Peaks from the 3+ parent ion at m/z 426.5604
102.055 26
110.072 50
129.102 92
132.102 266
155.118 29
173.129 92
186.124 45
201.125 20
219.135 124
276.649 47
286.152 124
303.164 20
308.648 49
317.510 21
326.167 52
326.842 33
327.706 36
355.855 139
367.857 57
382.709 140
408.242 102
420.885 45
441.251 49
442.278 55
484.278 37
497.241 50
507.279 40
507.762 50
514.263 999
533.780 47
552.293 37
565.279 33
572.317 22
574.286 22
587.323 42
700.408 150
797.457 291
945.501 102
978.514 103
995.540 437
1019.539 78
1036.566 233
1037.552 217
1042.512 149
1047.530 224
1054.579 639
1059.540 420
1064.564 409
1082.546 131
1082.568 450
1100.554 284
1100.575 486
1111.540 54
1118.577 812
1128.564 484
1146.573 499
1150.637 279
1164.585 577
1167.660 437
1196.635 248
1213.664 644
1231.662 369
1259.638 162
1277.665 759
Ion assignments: imm E (102.055), y1+ (132.102), y2-H2O+ (201.125), y2+ (219.135), b2+ (286.152), y6++ (382.709), parent-NH3+++ (420.885), b4-NH3+ (497.241), b4+ (514.263), b9-NH3++ (565.279), y5-CH4SO+ (572.317), y6-CH4SO+ (700.408), b7+ (945.501), b8-CH4SO+ (995.540), b8-NH3+ (1042.512), b8+ (1059.540), b9-CH4SO+ (1082.568), a9+ (1118.577), b9-H2O+ (1128.564), b9+ (1146.573), parent+ (1277.665)
Shortlist:
  REIDKRM(+15.99)NSI [0.60]
  REIDKRM(+15.99)NSL [0.40]
Leucine and isoleucine cannot be told apart here.

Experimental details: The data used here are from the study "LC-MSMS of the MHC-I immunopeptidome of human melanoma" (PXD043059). Sample source (organism): Homo sapiens. Sample conditions: extract: MHC class I immunoprecipitated peptides. Enzyme field: none; sample not digested. Data were collected on orbitrap.